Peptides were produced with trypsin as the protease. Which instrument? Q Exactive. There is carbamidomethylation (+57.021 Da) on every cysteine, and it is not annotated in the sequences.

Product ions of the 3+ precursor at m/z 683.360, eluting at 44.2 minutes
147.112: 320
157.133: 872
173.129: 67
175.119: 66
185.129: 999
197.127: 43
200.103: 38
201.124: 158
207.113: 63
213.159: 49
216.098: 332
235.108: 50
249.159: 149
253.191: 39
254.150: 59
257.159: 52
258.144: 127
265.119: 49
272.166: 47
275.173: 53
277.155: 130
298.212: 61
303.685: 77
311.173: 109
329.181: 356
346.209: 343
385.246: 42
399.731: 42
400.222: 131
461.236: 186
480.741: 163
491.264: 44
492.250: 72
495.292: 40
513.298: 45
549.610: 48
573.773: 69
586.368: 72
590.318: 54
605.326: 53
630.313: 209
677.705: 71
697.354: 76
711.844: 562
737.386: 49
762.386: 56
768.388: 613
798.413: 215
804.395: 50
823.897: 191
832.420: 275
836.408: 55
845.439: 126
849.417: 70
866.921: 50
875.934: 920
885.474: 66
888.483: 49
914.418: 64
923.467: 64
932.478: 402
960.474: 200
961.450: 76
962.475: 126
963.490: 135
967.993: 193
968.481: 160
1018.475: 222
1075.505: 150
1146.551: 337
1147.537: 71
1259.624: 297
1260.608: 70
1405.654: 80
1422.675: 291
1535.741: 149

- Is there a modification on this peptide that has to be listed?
  The answer is no.

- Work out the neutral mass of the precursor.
  Neutral mass: 2047.058 Da; formula: (m/z − 1.00728) × 3.

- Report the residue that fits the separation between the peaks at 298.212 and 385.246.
  The distance between the peaks is 87.034, which fits the residue mass of serine (S), 87.032.

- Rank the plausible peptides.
  1. LALSQLYLADDRLDDAQK (99%)

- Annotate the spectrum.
  b2 at 185.13, y15++ at 875.93, a2 at 157.13, y13++ at 768.39, y12++ at 711.84, y16++ at 932.48, y3-NH3 at 329.18, y3 at 346.21, y10 at 1146.55, SQ internal at 216.10, y1 at 147.11, y11 at 1259.62, y12 at 1422.68, y14++ at 832.42, y11++ at 630.31, y8 at 960.47, y17++ at 967.99, y14-NH3++ at 823.90, y4 at 461.24, y8++ at 480.74, LS internal at 201.12, y9 at 1075.51, LY-CO internal at 249.16, ALSQ internal at 400.22, LY internal at 277.16, y2-NH3 at 258.14, y7 at 845.44, y12-NH3 at 1405.65, y10++ at 573.77, LS-CO internal at 173.13, y16-H2O++ at 923.47, b3 at 298.21, y2 at 275.17, y2-H2O at 257.16, y15-H2O++ at 866.92, b5 at 513.30, b4 at 385.25, b5-H2O at 495.29, AQ internal at 200.10

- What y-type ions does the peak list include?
  y1, y2, y3, y4, y7, y8, y9, y10, y11, y12, y13, y14, y15, y16 and y17.